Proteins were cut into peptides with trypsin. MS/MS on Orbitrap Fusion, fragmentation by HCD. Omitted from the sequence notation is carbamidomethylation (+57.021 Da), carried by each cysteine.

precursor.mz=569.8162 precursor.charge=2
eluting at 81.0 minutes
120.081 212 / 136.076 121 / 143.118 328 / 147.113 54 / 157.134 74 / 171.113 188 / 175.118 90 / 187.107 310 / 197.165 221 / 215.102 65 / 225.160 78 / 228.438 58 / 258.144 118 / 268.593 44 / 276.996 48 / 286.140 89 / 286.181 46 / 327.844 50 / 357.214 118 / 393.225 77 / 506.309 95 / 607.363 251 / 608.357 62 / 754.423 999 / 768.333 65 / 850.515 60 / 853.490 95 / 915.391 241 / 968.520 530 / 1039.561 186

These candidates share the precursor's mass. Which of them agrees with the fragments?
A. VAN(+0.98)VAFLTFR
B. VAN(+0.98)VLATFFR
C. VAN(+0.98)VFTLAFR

Answer: C

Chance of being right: 0.99
Peak labels: 175.12 [y1], 393.23 [y3], 506.31 [y4], 607.36 [y5], 754.42 [y6], 853.49 [y7], 968.52 [y8], 1039.56 [y9], 171.11 [b2], 286.14 [b3], 143.12 [a2], 258.14 [a3], 187.11 [internal N(+0.98)V-CO], 215.10 [internal N(+0.98)V], 120.08 [imm. F]